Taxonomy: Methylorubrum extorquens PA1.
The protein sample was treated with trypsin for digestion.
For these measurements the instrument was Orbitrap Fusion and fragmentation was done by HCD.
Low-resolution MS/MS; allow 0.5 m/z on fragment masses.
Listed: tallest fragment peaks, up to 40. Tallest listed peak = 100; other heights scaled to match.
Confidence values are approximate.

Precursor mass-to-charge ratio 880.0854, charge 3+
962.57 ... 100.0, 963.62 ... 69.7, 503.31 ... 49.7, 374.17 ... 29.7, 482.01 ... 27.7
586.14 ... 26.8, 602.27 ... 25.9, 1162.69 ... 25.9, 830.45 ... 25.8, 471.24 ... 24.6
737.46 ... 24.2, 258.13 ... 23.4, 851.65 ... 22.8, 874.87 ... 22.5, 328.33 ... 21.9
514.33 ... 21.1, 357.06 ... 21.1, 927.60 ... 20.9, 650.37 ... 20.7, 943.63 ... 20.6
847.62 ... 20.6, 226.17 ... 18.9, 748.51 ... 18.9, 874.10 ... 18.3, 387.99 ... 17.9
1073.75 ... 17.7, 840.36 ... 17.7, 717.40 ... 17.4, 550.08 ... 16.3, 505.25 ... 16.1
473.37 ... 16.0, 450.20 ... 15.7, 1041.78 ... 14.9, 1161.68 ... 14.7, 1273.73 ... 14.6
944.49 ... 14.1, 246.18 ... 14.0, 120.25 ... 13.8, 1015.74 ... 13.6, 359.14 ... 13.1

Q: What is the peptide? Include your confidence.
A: MNQEVMNLFNQQAQPQSFDQIK, probability 0.99

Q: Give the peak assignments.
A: [(503.31, "y4"), (650.37, "y5"), (737.46, "y6"), (962.57, "y8"), (482.01, "y8++"), (1161.68, "y10"), (840.36, "y14++"), (246.18, "b2"), (374.17, "b3"), (602.27, "b5"), (357.06, "b3-NH3"), (874.10, "parent-H2O+++"), (120.25, "imm(F)"), (963.62, "y8 13C")]